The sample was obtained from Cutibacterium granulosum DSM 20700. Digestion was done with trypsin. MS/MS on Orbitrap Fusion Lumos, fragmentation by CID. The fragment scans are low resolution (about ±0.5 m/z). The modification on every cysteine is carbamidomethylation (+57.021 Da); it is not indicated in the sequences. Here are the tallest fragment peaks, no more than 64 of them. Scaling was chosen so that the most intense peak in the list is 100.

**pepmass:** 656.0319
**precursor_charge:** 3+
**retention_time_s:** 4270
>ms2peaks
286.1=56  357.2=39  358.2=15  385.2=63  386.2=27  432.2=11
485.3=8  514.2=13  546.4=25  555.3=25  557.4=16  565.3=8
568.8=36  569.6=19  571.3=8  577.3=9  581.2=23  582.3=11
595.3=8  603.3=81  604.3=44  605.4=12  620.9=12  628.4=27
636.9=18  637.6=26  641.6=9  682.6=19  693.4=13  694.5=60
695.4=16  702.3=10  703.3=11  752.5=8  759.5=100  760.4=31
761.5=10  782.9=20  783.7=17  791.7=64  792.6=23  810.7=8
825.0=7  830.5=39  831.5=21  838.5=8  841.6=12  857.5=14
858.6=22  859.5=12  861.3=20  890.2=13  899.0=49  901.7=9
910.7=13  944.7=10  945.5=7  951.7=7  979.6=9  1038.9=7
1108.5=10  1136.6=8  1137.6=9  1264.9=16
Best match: AVDVPVIGSLNAAGVGNWVK
Match probability: 99%
Also possible: nothing close
Theoretical neutral mass: 1965.0684 Da | Error: +2.8 ppm | From protein: Dihydroorotate dehydrogenase 2 (H641_03812, U1FC64) | Residues: 102-121 | Species: Cutibacterium granulosum | Residues the ladder does not order: A1-V2, P5-V6, G8-S9, N11-A12, G14-V15
Fragment matches:
| m/z | ion |
|---|---|
| 286.1 | b3 |
| 357.2 | a4 |
| 385.2 | b4 |
| 432.2 | y3 |
| 546.4 | y4 |
| 565.3 | y11^2+ |
| 568.8 | b12^2+ |
| 581.2 | b6 |
| 582.3 | b6 iso1 |
| 595.3 | b13-18^2+ |
| 603.3 | y5 |
| 636.9 | y13^2+ |
| 682.6 | b15^2+ |
| 693.4 | y14^2+ |
| 694.5 | b7 |
| 695.4 | b7 iso1 |
| 759.5 | y7 |
| 760.4 | y7 iso1 |
| 791.7 | y16^2+ |
| 830.5 | y8 |
| 831.5 | y8 iso1 |
| 838.5 | b9 |
| 861.3 | b18^2+ |
| 899.0 | y18^2+ |
| 901.7 | y9 or b19-18^2+ |
| 910.7 | b19^2+ |
| 951.7 | b10 |
| 1136.6 | b12 |